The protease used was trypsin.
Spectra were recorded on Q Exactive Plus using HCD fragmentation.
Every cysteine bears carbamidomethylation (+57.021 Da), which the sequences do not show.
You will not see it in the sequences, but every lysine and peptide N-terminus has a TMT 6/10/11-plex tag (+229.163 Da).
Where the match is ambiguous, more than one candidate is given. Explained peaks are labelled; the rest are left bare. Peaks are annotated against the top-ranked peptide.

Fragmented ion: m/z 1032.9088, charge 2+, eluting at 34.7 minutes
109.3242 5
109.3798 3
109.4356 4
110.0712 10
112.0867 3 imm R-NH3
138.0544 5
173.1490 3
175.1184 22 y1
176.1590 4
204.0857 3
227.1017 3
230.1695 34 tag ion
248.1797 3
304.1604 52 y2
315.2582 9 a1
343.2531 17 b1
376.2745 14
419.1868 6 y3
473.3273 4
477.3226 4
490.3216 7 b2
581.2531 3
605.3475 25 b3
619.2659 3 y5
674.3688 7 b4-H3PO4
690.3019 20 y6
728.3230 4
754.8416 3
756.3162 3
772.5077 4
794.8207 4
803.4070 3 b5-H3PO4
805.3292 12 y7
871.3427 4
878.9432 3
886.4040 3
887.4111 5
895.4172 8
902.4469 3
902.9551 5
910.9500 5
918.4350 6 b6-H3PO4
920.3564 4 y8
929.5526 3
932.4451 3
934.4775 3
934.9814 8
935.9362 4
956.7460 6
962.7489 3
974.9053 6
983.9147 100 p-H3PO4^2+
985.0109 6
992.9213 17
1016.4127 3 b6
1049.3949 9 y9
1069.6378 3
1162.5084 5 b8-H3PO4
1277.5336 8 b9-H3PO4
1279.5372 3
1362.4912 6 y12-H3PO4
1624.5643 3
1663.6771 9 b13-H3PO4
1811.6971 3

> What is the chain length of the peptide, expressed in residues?
Number of residues: 15.

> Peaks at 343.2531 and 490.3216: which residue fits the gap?
Gap of 147.0685 observed, consistent with residue mass 147.0684 for phenylalanine (F).

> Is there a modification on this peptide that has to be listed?
Yes, report phosphorylation on S4.

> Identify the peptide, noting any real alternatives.
LFDS(+79.97)EDEDDAAEDER
Match confidence: confident, 99%